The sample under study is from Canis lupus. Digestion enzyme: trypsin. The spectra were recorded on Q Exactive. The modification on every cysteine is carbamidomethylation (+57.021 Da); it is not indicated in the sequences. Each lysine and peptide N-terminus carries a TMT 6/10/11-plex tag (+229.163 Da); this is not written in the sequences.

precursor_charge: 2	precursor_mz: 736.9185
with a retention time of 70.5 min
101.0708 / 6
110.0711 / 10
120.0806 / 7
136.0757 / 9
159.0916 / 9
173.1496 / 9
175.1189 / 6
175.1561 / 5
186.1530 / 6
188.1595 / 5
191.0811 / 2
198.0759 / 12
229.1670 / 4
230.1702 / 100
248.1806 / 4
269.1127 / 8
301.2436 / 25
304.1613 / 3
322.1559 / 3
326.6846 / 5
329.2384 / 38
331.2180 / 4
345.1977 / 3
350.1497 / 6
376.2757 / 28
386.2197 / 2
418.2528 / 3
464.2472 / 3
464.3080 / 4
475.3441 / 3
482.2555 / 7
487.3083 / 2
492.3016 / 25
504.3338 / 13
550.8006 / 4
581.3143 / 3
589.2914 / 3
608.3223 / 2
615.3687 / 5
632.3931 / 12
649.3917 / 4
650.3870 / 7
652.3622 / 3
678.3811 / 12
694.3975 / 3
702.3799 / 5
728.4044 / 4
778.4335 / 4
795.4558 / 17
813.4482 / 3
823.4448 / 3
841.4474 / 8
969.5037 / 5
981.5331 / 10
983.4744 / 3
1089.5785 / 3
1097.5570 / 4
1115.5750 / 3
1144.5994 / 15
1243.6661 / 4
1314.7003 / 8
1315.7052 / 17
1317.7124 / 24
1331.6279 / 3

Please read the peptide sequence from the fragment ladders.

Precursor: m/z 736.9185; charge: 2+; neutral mass: 1471.822 Da.

y ions in order from the C-terminus, measured from water plus a proton (19.018):
y1 376.2757: +357.2579 = K(+229.16)
y2 504.3338: +128.0581 = Q
y3 632.3931: +128.0593 = Q
y4 795.4558: +163.0627 = Y
y5 981.5331: +186.0773 = W
y6 1144.5994: +163.0663 = Y
Remainder from the last y ion to MH+: 328.23 = V with the terminal +229.16

Start at 1.007 (a proton) and follow the b series from the N-terminus:
b1 329.2384: +328.2311 = V with the terminal +229.16
b2 492.3016: +163.0632 = Y
b3 678.3811: +186.0795 = W
b4 841.4474: +163.0663 = Y
b5 969.5037: +128.0563 = Q
b6 1097.5570: +128.0533 = Q
From: last b ion; to: whole peptide (MH+ - H2O); difference: 357.26 = K(+229.16)

The matching peptide is VYWYQQK; 1471.823 Da is its calculated mass.

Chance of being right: 99%
What each peak is: cleaved tag at 230.1702 | b1 at 329.2384 | y1 at 376.2757 | a1 at 301.2436 | b2 at 492.3016 | y4 at 795.4558 | y6 at 1144.5994 | y2 at 504.3338 | b3 at 678.3811 | y3 at 632.3931 | y5 at 981.5331 | Imm-Y at 136.0757 | Imm-W at 159.0916 | b4 at 841.4474 | a3 at 650.3870 | Imm-Q at 101.0708 | internal YW at 350.1497 | y3-NH3 at 615.3687 | b5 at 969.5037 | p-NH3^2+ at 728.4044 | a2 at 464.3080 | b6 at 1097.5570 | y4-NH3 at 778.4335 | internal YW-CO at 322.1559 | a4 at 813.4482 | y2-NH3 at 487.3083